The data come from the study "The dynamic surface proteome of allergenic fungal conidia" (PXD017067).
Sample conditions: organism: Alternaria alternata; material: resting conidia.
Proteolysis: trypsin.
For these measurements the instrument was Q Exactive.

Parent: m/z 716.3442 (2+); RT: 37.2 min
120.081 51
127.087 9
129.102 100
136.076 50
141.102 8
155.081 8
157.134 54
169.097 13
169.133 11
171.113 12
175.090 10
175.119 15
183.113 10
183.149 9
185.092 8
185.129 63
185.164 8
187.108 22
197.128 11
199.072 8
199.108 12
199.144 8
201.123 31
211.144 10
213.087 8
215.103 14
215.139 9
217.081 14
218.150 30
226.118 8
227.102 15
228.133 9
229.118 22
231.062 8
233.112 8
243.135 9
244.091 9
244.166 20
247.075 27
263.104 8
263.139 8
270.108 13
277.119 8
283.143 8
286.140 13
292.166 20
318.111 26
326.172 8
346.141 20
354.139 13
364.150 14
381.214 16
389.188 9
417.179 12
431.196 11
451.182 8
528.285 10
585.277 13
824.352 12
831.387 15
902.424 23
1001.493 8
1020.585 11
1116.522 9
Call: IAMDVASSEFYKA - 0.99
Mods: none; Molecular formula: C64H98N14O21S; Precursor error: -0.9 ppm; Matched intensity: 44%; Specificity: one end was not made by the enzyme; Order not shown by the fragments: I1-A2, S7-E9, K12-A13
Interpreted peaks: imm(F) 120.081, imm(Y) 136.076, a2+ 157.134, b2+ 185.129, y2-NH3+ 201.123, y2+ 218.150, DVA internal 286.140, AMD internal 318.111, MDV internal 346.141, SEF internal 364.150, y3+ 381.214, AMDV internal 417.179, b4+ 431.196, SSEF internal 451.182, y4+ 528.285, y7+ 831.387, y8+ 902.424, y9+ 1001.493, y10+ 1116.522